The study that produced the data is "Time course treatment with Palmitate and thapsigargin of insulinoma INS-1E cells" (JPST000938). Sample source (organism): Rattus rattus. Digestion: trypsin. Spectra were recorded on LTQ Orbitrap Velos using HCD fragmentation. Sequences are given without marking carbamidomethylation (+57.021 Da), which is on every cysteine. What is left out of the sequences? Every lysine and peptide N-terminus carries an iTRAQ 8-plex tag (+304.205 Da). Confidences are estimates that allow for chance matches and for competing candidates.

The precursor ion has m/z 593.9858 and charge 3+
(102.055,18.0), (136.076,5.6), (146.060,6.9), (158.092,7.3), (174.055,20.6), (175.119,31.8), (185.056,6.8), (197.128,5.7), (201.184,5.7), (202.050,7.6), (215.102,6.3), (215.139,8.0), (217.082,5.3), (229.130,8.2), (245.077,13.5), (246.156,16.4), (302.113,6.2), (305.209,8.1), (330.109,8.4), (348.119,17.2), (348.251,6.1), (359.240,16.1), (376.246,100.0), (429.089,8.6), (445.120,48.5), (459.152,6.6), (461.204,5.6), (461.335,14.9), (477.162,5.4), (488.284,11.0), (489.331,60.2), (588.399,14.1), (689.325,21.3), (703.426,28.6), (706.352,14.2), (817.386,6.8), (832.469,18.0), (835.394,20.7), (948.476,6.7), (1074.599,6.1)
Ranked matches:
  ALVDELEW[Dioxidation]EIAR - high
Modifications: dioxidation on W8; Formula: C72[13C]7H126N19[15N]O26; Monoisotopic mass: 1778.9357 Da; Precursor error: -0.1 ppm; Matched intensity: 79%; Backbone bonds with an ion: 11 of 11; From protein: Canopy FGF signaling regulator 2 (Cnpy2, F7F9V5); Precursor neutral mass: 1778.936 Da; Order not fixed by the main ion series: none
Fragment assignments: 175.119: y1, 246.156: y2, 359.240: y3, 488.284: y4, 706.352: y5, 835.394: y6, 948.476: y7, 376.246: b1, 489.331: b2, 588.399: b3, 703.426: b4, 832.469: b5, 1074.599: b7, 158.092: y1-NH3, 229.130: y2-NH3, 689.325: y5-NH3, 817.386: y6-H2O, 348.251: a1, 461.335: a2, 215.102: VD internal, 217.082: DE-CO internal, 245.077: DE internal, 330.109: EW[Dioxidation]-H2O internal, 348.119: EW[Dioxidation] internal, 459.152: EW[Dioxidation]E-H2O internal, 461.204: LEW[Dioxidation] internal, 477.162: EW[Dioxidation]E internal, 102.055: E immonium, 305.209: cleaved tag